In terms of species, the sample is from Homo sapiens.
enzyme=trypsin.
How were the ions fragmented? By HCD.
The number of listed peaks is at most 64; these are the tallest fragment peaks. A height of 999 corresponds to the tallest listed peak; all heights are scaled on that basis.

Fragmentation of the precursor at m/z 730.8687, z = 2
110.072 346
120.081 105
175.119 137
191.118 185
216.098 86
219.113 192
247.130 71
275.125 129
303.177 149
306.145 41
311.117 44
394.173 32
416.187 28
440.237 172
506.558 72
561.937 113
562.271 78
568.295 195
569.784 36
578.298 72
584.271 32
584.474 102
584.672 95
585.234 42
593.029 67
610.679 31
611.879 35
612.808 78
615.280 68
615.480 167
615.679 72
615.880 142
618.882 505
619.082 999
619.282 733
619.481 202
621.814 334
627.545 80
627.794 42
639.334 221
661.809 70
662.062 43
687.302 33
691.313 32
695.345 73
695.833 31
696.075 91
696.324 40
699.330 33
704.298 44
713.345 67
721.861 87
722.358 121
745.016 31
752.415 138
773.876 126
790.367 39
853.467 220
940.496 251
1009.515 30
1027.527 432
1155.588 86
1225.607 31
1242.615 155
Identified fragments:
175.12,y1 +R
303.18,y2 +Q
440.24,y3 +H
568.30,y4 +Q
639.33,y5 +A
752.42,y6 +L
853.47,y7 +T
940.50,y8 +S
1027.53,y9 +S
1155.59,y10 +Q
578.30,y10++
1242.62,y11 +S
621.81,y11++
695.35,y12++ +F
219.11,b2 +AF
306.15,b3 +S
1009.52,y9-H2O
569.78,y10-NH3++
612.81,y11-H2O++
191.12,a2
721.86,prec-H2O++
722.36,prec-NH3++
216.10,int. SQ
110.07,imm(H)
120.08,imm(F)
Candidate: AFSQSSTLAQHQR 99%
Modifications: none
Chemical formula: C61H97N21O21
Intensity explained: 46%
Bond coverage: 12 of 12
Protein's organism: Homo sapiens
Observed mass: 1459.723 Da
Order not fixed by the main ion series: none